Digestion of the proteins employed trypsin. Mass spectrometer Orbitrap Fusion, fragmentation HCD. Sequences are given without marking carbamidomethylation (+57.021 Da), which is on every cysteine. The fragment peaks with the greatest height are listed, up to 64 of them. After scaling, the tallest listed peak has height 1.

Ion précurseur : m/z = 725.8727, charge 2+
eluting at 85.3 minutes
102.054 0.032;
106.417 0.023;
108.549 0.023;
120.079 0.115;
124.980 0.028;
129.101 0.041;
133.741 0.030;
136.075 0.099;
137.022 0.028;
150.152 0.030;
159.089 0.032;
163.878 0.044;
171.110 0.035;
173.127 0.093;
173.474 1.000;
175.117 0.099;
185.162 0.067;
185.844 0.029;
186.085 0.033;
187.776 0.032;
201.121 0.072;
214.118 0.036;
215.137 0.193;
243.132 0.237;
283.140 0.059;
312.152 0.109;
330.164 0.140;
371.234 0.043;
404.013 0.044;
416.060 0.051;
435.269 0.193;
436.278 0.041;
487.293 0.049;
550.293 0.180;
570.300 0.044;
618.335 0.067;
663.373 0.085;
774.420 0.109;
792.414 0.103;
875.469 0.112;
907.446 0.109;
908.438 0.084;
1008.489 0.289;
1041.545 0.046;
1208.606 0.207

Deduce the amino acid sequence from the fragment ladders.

Since the precursor at m/z 725.8727 has charge 2+, its neutral mass is 1449.731 Da.

Reading the y ions from the C-terminus, with water plus a proton (19.018) as the start:
y1 175.117: +156.099 = R
y3 435.269: +260.152 = a gap that could be F + L/I
y4 550.293: +115.024 = maybe D
y5 663.373: +113.080 = L/I
y6 792.414: +129.041 = E
y7 907.446: +115.032 = D
y8 1008.489: +101.043 = T
y10 1208.606: +200.117 = a gap that could be L/I + S, or T + V
End of the y ladder to MH+: 242.13 = a gap that could be E + L/I, or K + N

b ladder, starting at 1.007 for a proton, read from the N-terminus:
b2 243.132: +242.125 = a gap that could be E + L/I, or K + N
b3 330.164: +87.032 = S

Between the cleavages of b 330.164 and y 1008.489, by the precursor mass: 113.09 = L/I

Putting the steps together: {242.125}SLTDEL{115.024}{260.152}R. This is not a full sequence. Each L may be isoleucine.

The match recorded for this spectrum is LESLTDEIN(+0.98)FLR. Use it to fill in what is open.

The gap of 242.125 is LE, calculated 242.127.
The gap of 115.024 is N(+0.98), calculated 115.027.
The gap of 260.152 is FL, calculated 260.152.
Whole peptide: calculated 1449.735 Da, measured 1449.731.

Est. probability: 99%
Annotated peaks: 175.12 is y1, 435.27 is y3, 550.29 is y4, 663.37 is y5, 792.41 is y6, 907.45 is y7, 1008.49 is y8, 1208.61 is y10, 243.13 is b2, 330.16 is b3, 312.15 is b3-H2O, 215.14 is a2, 173.13 is internal-SL-CO, 201.12 is internal-SL, 102.05 is immonium E, 120.08 is immonium F